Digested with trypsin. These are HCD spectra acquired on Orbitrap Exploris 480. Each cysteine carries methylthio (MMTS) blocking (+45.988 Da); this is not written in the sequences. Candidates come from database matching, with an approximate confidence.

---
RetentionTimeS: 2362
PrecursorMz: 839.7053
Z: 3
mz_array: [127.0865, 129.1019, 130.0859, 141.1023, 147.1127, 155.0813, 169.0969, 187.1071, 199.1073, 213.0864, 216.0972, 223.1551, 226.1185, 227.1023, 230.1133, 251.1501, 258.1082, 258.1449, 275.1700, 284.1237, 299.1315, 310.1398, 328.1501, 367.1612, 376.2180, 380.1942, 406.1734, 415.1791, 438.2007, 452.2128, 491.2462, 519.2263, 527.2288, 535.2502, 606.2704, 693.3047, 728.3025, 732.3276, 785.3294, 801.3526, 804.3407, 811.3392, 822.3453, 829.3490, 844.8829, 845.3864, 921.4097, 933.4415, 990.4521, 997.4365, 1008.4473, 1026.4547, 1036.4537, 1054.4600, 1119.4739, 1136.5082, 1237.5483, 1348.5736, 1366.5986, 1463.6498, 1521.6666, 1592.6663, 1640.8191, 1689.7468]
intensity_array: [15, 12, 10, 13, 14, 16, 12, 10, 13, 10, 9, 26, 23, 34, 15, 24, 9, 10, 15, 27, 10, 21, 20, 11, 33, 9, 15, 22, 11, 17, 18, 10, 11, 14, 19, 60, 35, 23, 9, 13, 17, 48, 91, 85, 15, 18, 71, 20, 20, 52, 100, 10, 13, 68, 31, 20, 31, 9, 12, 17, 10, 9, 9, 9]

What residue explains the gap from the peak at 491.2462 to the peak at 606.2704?
Observed difference: 115.0242. Matching residue: aspartate (D). Residue mass: 115.0269.

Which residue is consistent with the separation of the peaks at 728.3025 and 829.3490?
The step is 101.0465; threonine (T) has residue mass 101.0477 and matches it.

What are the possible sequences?
HIEM(ox)SNTPAGPETQSVESDDTQK 99%

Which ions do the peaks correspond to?
y9: 1008.45
y7: 822.35
b7: 829.35
y8: 921.41
b10: 1054.46
y6: 693.30
b9: 997.44
b7-18: 811.34
b6: 728.30
int. PE: 227.10
y3: 376.22
y11: 1237.55
y10-17: 1119.47
int. GPE: 284.12
a2: 223.16
b2: 251.15
y13^2: 732.33
int. PAG: 226.12
b7^2: 415.18
int. PET-18: 310.14
b9-64: 933.44
y10: 1136.51
int. PET: 328.15
y5: 606.27
y16^2 iso1: 845.39
y4: 491.25
y7-18: 804.34
int. PAGPE: 452.21
y13: 1463.65
int. GP: 155.08
int. GP-28: 127.09
int. TQ: 230.11
y2: 275.17
y16^2: 844.88
b7-18^2: 406.17
y1: 147.11
a7: 801.35
int. PA-28: 141.10
int. TP: 199.11
b10-18: 1036.45
y12: 1366.60
int. PA: 169.10
y1-18: 129.10
b4: 527.23
b10-17^2: 519.23
y1-17: 130.09
int. SV: 187.11
y2-17: 258.14
b3: 380.19
int. NT: 216.10
y12-18: 1348.57